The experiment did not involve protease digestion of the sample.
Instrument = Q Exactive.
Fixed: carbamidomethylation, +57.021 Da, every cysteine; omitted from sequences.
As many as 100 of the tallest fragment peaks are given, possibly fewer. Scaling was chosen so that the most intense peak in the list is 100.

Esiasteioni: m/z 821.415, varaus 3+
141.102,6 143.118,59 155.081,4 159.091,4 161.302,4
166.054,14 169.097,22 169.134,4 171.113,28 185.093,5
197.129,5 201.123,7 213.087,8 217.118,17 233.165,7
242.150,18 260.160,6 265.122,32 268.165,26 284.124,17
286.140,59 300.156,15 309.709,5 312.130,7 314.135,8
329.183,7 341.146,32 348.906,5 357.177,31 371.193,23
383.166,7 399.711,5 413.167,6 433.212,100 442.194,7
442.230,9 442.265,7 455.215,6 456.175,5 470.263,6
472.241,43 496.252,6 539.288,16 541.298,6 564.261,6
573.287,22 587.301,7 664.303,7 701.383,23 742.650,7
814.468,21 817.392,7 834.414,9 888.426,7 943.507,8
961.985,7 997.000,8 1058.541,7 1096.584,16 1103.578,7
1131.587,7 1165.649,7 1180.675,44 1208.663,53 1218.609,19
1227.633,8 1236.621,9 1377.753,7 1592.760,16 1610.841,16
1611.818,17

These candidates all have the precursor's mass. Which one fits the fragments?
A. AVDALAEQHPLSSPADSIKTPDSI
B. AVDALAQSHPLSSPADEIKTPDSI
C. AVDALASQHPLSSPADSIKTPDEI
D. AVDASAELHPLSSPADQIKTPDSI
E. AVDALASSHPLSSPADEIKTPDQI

E, namely AVDALASSHPLSSPADEIKTPDQI. Totals of matched b and y ions: 6 for A, 7 for B, 7 for C, 4 for D and 15 for E.

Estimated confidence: 0.90
Labelled peaks:
143.118	a(2)
171.113	b(2)
242.150	y(2)-H2O
260.160	y(2)
284.124	internal-PAD
286.140	b(3)
300.156	internal-DAL
312.130	internal-SSH
314.135	internal-TPD
329.183	a(4)
341.146	internal-PDQ
357.177	b(4)
371.193	internal-DALA
383.166	internal-ASSH
413.167	internal-PADE
442.194	internal-TPDQ
442.230	internal-KTPD
442.265	a(5)
455.215	y(4)-NH3
470.263	b(5)
472.241	y(4)
541.298	b(6)
573.287	y(5)
701.383	y(6)
814.468	y(7)
834.414	b(9)-H2O
943.507	y(8)
997.000	y(19)^2
1058.541	y(9)
1131.587	b(12)-H2O
1218.609	b(13)-H2O
1236.621	b(13)
1610.841	y(15)